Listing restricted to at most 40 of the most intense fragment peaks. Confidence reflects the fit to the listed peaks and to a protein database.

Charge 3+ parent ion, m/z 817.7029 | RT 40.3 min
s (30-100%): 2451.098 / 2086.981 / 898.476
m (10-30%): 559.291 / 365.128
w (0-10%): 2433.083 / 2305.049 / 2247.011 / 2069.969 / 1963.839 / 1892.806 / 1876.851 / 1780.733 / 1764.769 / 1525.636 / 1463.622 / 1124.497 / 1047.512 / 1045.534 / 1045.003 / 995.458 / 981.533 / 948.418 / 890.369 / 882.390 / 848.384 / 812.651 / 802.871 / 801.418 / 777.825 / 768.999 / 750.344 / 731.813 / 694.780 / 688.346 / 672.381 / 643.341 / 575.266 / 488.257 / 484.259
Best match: FGC(cam)PLLC(cam)SHSSC(cam)FPEIAGNAAR
Certainty: 99%
Mods: carbamidomethylation on C3, carbamidomethylation on C7 and carbamidomethylation on C12 | Error: -2.5 ppm | Bond coverage: 12 of 21 | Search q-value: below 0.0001 | Organism: Flavobacterium johnsoniae
Marked peaks:
* 2086.981 = y19
* 2451.098 = parent
* 898.476 = y9
* 365.128 = b3
* 559.291 = y6
* 1876.851 = y17
* 672.381 = y7
* 2247.011 = y20
* 882.390 = y16++
* 488.257 = y5
* 801.418 = y8
* 1045.534 = y10
* 1892.806 = b16
* 1963.839 = b17
* 2069.969 = y19-NH3
* 688.346 = b6
* 575.266 = b5
* 750.344 = y14-NH3++
* 995.458 = y18++
* 694.780 = b12-H2O++
* 484.259 = internal C(cam)PLL
* 848.384 = b7
* 890.369 = b15++

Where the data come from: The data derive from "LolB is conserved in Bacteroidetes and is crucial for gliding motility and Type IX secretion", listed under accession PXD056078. Sample origin: Flavobacterium johnsoniae. Digest: trypsin. Instrument used: timsTOF Pro.